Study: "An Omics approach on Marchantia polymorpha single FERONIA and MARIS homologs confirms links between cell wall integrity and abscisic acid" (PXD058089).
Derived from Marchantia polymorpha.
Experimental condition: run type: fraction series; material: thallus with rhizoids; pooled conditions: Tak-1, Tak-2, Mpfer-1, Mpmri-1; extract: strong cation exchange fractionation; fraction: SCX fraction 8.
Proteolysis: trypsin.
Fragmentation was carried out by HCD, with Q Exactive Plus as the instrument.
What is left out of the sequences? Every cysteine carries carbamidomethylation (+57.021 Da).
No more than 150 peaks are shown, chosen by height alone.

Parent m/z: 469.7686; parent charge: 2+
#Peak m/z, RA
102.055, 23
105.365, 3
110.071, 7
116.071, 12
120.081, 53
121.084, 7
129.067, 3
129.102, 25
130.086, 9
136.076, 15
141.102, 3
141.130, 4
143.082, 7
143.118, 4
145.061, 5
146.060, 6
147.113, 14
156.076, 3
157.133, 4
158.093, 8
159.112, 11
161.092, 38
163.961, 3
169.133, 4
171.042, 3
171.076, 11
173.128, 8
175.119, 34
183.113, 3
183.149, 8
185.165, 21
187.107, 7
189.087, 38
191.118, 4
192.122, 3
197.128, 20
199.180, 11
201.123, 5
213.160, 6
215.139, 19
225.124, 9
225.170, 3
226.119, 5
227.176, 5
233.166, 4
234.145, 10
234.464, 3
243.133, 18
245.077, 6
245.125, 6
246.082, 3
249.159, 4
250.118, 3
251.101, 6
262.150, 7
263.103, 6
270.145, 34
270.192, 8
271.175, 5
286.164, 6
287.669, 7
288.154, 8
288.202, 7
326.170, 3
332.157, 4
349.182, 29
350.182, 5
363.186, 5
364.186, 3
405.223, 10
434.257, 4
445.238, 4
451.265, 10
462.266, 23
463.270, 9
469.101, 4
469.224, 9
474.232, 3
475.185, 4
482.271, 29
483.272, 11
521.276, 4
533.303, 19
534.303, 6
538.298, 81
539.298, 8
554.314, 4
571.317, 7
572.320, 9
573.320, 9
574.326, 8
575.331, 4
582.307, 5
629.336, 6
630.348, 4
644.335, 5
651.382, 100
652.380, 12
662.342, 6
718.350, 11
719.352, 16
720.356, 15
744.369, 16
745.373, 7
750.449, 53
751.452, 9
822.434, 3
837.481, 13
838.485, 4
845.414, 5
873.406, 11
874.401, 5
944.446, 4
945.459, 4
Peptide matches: {"TSVLSYIR": 0.99}
Precursor mass error: -0.7 ppm; Explained intensity: 38%; Cleavages seen: 7 of 7; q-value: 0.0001; Organism: Marchantia polymorpha; Neutral mass: 937.523 Da; Stretches of unproven order: none
Fragment ions:
175.119	y1
288.202	y2
451.265	y3
538.298	y4
651.382	y5
750.449	y6
837.481	y7
189.087	b2
288.154	b3
158.093	y1-NH3
271.175	y2-NH3
521.276	y4-NH3
171.076	b2-H2O
270.145	b3-H2O
161.092	a2
364.186	internal-LSY
136.076	imm Y
539.298	y4 isotope
652.380	y5 isotope
751.452	y6 isotope
838.485	y7 isotope
Looks chimeric with: RLPDFDEALSSR [z=3] - y2 262.150, b2 270.192, y3 349.182, y4 462.266, b4 482.271, y5 533.303, b5 629.336, y6 662.342, b6 744.369, b7 873.406, b8 944.446